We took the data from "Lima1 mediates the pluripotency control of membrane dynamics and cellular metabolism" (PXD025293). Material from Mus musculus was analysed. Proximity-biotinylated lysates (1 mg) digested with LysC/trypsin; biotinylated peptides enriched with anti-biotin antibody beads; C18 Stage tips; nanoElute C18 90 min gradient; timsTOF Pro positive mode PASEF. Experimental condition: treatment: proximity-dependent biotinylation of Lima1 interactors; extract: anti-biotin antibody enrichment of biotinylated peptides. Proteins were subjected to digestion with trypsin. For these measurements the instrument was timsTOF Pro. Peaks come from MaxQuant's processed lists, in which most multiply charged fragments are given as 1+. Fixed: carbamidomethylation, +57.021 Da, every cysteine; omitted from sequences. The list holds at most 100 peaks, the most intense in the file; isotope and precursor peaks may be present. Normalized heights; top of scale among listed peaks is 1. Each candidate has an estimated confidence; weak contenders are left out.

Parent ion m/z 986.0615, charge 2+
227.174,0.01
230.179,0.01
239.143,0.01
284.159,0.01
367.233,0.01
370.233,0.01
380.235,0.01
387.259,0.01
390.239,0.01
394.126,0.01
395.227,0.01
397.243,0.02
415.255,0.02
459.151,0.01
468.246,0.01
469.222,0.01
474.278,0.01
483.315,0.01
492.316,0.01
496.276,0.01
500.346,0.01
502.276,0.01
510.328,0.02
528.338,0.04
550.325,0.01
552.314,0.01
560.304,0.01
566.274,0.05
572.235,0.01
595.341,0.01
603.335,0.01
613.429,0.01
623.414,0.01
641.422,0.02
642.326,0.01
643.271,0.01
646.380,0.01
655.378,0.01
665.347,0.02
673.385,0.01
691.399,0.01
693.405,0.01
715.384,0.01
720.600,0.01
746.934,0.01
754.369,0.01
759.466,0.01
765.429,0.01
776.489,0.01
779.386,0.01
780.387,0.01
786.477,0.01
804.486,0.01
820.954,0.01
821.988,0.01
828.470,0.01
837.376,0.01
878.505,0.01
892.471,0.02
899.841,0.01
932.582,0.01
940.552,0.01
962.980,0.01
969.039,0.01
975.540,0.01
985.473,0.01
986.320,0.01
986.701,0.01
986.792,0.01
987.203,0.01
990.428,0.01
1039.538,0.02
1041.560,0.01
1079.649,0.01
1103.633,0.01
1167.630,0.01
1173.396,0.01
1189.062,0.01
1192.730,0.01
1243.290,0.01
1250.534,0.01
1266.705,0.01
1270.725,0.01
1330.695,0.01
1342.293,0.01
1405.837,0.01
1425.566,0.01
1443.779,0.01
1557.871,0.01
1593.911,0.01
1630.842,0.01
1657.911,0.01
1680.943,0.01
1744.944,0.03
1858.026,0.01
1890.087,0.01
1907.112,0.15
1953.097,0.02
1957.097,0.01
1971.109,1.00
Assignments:
b2 227.174
a4 387.259
int LIY 390.239
b4-18 397.243
b4 415.255
y3 469.222
a5 500.346
y4-64 502.276
b5-18 510.328
b5 528.338
int IYKF 552.314
y4 566.274
a6 613.429
b6-18 623.414
b6 641.422
y5 665.347
y6-64 715.384
a7 776.489
y6 779.386
b7-18 786.477
b7 804.486
y13-17^2+ 820.954
y7-64 828.470
y7 892.471
b8 932.582
y8-64 975.540
y8 1039.538
b9 1079.649
y9-64 1103.633
y9 1167.630
b10 1192.730
y10-64 1266.705
y10 1330.695
b12 1405.837
y11 1443.779
y13-64 1593.911
y13 1657.911
y14-64 1680.943
y14 1744.944
y15 1858.026
prec 1971.109
Assignment: LISTLIYKFLNVPM[Oxidation]FR - 0.99
Modified residues: oxidation on M14 | Formula: C95H151N21O22S | Calculated mass: 1970.1063 Da | Precursor mass error: +1.1 ppm | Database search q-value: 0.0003 | Source protein: Exportin-1 (Xpo1, Q6P5F9) | Location: 246-261 | Measured neutral mass: 1970.108 Da | Order not shown by the fragments: M14-R16